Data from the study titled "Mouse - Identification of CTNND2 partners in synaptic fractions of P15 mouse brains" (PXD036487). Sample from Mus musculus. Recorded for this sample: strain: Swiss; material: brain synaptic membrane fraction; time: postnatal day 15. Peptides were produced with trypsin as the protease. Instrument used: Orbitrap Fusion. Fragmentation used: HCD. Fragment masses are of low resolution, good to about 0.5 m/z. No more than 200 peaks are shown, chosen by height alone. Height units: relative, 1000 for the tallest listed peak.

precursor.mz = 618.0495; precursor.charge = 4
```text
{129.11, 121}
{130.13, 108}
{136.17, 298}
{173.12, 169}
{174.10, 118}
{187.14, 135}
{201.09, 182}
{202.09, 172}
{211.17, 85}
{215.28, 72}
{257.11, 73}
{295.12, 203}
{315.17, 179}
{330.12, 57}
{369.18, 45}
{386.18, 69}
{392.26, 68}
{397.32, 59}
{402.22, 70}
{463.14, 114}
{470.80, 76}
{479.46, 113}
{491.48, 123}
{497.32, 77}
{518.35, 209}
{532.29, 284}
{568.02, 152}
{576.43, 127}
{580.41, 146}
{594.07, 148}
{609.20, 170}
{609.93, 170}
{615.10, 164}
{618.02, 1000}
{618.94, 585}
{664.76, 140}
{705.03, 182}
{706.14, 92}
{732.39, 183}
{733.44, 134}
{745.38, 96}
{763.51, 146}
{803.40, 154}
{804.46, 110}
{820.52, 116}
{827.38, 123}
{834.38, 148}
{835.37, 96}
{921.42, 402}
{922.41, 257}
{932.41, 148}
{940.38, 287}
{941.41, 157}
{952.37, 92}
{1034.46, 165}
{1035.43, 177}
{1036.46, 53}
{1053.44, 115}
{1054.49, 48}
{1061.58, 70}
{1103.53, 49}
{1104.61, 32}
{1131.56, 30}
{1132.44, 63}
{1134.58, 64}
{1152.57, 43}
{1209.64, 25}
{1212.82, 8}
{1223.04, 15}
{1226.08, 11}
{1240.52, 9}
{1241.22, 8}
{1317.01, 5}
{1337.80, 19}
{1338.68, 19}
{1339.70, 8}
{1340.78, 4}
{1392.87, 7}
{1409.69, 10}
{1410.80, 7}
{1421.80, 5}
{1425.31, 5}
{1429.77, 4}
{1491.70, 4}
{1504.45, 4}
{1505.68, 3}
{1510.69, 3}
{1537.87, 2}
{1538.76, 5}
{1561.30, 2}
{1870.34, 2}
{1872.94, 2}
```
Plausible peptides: {"VTVDHAEEATVGQAEEATVGQAEK": 0.99}
Mods: none
Molecular formula: C102H165N29O42
Calculated monoisotopic mass: 2468.1667 Da
Precursor error: +0.9 ppm
Explained intensity: 24%
Bonds covered: 11 of 23
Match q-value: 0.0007
Protein match: A-kinase anchor protein 5 (Akap5, D3YVF0)
Protein's organism: Mus musculus
Stretches of unproven order: V1-T2, V3-A9, T18-V19, G20-K24
Annotation:
y5: 532.29
y7: 732.39
y8: 803.40
y8²⁺: 402.22
y9: 932.41
y10: 1061.58
y11: 1132.44
b2: 201.09
b9: 952.37
b10: 1053.44
b11: 1152.57
b12: 1209.64
b13: 1337.80
b14²⁺: 705.03
y1-H2O: 129.11
y3-NH3: 330.12
b4-H2O: 397.32
b10-H2O: 1035.43
b11-H2O: 1134.58
a2: 173.12
b10-H2O isotope: 1036.46
b10 isotope: 1054.49
b13 isotope: 1338.68